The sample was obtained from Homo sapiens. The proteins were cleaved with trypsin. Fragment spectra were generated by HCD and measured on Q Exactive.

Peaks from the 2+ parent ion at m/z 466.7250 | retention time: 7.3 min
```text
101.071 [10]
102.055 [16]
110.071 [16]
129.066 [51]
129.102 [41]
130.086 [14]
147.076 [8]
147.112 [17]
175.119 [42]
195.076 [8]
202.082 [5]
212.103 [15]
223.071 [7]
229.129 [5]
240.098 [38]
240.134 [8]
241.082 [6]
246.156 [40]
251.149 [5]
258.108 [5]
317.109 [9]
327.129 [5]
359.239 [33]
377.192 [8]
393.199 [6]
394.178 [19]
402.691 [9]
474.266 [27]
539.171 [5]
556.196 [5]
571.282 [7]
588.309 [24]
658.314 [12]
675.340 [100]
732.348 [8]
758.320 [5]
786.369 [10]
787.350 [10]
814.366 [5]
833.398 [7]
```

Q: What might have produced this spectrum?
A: EQSNDIAR (confidence 0.99)

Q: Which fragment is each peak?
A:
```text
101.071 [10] immonium Q
102.055 [16] a1
110.071 [16] ?
129.066 [51] ?
129.102 [41] ?
130.086 [14] ?
147.076 [8] ?
147.112 [17] ?
175.119 [42] y1
195.076 [8] ?
202.082 [5] int(SN)
212.103 [15] ?
223.071 [7] ?
229.129 [5] y2-17
240.098 [38] b2-18
240.134 [8] ?
241.082 [6] b2-17
246.156 [40] y2
251.149 [5] ?
258.108 [5] b2
317.109 [9] int(SND)
327.129 [5] b3-18
359.239 [33] y3
377.192 [8] ?
393.199 [6] y7-18^2
394.178 [19] ?
402.691 [9] ?
474.266 [27] y4
539.171 [5] ?
556.196 [5] b5-18
571.282 [7] y5-17
588.309 [24] y5
658.314 [12] y6-17
675.340 [100] y6
732.348 [8] ?
758.320 [5] ?
786.369 [10] y7-17
787.350 [10] ?
814.366 [5] ?
833.398 [7] ?
```